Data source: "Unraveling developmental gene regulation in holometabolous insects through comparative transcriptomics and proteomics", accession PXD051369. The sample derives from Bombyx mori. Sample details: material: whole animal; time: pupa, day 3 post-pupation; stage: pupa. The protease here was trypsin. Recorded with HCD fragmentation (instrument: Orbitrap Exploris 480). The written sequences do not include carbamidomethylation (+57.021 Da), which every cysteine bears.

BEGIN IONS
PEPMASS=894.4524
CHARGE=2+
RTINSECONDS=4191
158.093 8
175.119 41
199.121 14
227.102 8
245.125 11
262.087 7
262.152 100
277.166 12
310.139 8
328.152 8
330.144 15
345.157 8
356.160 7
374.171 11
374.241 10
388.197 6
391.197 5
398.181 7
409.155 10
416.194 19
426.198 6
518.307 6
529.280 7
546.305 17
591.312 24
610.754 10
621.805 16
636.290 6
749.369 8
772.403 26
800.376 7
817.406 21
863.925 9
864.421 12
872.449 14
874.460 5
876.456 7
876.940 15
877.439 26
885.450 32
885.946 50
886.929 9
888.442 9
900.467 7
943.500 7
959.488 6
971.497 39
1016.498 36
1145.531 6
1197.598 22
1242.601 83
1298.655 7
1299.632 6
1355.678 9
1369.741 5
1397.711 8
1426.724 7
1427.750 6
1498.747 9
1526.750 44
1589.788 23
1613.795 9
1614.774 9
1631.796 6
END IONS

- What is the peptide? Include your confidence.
  [Acetyl]-RYALPEGAAPETVESR - 90%

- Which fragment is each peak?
  * 158.093 = y1-17
* 175.119 = y1
* 199.121 = b1
* 227.102 = PE internal
* 245.125 = y2-17
* 262.152 = y2
* 310.139 = PET-18 internal
* 328.152 = PET internal
* 345.157 = b2-17
* 374.171 = y3-17
* 391.197 = y3
* 416.194 = b3-17
* 426.198 = PEGAA internal
* 518.307 = a4
* 529.280 = b4-17
* 546.305 = b4
* 591.312 = y5
* 621.805 = y12(2+)
* 772.403 = b6
* 800.376 = y7-17
* 817.406 = y7
* 885.450 = prec-18(2+)
* 885.946 = prec-17(2+)
* 888.442 = y8
* 900.467 = b8
* 943.500 = a9
* 959.488 = y9
* 971.497 = b9
* 1016.498 = y10
* 1145.531 = y11
* 1197.598 = b11
* 1242.601 = y12
* 1298.655 = b12
* 1355.678 = y13
* 1397.711 = b13
* 1426.724 = y14
* 1526.750 = b14
* 1589.788 = y15
* 1613.795 = b15

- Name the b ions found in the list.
  b1, b4, b6, b8, b9, b11, b12, b13, b14 and b15.

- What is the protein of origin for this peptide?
  Heat shock protein 22.6 (Hsp22.6, B9VTS8), residues 117 to 132; the same sequence is also encoded elsewhere (other genes: 3).

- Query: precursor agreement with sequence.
  Since the calculated m/z is 894.4498, the error works out to +2.9 ppm.

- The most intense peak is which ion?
  mz=262.152; ion=y2; description=the last 2 residues (SR), charge 1+